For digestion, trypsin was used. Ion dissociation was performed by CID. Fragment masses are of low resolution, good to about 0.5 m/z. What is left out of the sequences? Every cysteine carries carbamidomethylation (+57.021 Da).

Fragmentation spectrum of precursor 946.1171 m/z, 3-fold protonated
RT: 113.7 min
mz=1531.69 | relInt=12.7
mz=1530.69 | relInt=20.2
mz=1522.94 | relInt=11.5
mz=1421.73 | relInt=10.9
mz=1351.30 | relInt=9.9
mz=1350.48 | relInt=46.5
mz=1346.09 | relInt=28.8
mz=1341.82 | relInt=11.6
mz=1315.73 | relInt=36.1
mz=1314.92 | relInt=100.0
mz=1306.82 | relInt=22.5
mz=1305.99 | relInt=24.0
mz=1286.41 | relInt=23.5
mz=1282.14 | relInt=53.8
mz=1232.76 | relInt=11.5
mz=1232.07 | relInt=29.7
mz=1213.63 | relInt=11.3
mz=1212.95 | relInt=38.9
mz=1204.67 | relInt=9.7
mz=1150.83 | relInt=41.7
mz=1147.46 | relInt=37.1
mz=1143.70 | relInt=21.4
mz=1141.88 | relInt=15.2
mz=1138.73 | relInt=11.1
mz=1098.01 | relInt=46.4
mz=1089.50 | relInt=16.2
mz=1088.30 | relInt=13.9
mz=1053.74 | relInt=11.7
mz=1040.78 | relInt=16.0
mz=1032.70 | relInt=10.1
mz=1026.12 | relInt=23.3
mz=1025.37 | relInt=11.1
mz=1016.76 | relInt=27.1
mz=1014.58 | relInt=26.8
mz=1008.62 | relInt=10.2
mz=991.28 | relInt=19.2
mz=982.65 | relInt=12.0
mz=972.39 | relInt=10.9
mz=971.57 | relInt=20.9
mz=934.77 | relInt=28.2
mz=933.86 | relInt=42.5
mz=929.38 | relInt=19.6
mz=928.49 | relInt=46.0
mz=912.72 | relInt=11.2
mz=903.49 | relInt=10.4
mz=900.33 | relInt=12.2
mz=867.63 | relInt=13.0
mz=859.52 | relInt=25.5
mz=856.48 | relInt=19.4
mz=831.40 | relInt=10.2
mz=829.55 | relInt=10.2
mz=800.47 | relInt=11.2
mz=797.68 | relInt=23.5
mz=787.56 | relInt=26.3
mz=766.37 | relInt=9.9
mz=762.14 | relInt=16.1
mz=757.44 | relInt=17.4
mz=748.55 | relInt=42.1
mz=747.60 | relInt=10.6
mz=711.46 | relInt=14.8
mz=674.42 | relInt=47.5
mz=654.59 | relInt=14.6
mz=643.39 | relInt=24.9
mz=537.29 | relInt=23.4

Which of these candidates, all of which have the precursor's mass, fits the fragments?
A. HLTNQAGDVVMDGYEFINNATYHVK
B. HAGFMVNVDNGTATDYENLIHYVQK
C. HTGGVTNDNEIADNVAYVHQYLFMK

HAGFMVNVDNGTATDYENLIHYVQK, listed as B. Series b and y, matched ions: 2 for A, 30 for B and 5 for C.

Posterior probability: 99%
Peaks accounted for: 537.29 -> y4, 643.39 -> b6, 674.42 -> y5, 711.46 -> y11++, 757.44 -> b7, 762.14 -> y12++, 787.56 -> y6, 797.68 -> y13++, 856.48 -> b8, 933.86 -> y16++, 971.57 -> b9, 972.39 -> b9 isotope, 991.28 -> y17++, 1014.58 -> y8, 1025.37 -> b19++, 1040.78 -> y18++, 1098.01 -> y19++, 1143.70 -> y9, 1147.46 -> y20++, 1150.83 -> b21++, 1212.95 -> y21++, 1232.07 -> b22++, 1286.41 -> y22++, 1314.92 -> y23++, 1346.09 -> b24++, 1350.48 -> y24++, 1421.73 -> y11, 1522.94 -> y12, 1530.69 -> b15, 1531.69 -> b15 isotope